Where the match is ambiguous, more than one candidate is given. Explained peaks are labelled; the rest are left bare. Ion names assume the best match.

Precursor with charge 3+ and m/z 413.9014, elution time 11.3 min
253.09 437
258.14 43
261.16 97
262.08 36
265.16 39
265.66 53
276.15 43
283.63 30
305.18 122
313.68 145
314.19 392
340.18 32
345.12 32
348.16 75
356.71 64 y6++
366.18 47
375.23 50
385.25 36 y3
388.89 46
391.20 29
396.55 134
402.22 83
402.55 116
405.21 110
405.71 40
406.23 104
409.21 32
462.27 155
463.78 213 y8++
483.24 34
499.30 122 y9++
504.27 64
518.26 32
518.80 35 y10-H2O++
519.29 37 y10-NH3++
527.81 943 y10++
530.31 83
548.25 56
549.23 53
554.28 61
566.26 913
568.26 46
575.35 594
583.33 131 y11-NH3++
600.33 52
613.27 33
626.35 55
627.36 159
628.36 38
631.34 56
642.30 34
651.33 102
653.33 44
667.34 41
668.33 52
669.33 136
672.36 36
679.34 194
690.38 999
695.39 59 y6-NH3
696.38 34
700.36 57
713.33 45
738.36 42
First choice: GQGATLNGRPLR
Match probability: 90%
Close rivals: none found
PTMs: none
Formula: C51H90N20O16
Monoisotopic mass: 1238.6844 Da
Precursor mass error: -1.6 ppm
Intensity explained: 20%
Bonds covered: 5 of 11
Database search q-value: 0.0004
Neutral mass: 1238.682 Da
Residues whose order the peaks leave open: G1-Q2, T5-L6, N7-R9, P10-R12
Looks chimeric with: HDLSSLR, 2+, precursor 414.22. Ions: b2 = 253.09, b3 = 366.18, y3 = 375.23, y4 = 462.27, y5 = 575.35, b6 = 653.33, y6 = 690.38

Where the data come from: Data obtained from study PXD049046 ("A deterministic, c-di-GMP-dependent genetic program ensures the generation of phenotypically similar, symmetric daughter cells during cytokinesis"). Sample from Myxococcus xanthus. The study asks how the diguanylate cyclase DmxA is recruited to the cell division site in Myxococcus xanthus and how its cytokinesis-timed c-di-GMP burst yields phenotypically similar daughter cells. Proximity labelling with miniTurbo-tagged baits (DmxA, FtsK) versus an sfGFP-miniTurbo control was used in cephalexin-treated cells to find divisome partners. Recorded for this sample: material: cells; treatment: biotin 100 µM and cephalexin 35 µg/ml; time: 4 h; medium: 1% CTT liquid medium; extract: streptavidin enrichment of biotinylated proteins, on-bead tryptic digest. For digestion, trypsin was used. Recorded with HCD fragmentation (instrument: Orbitrap Exploris 480).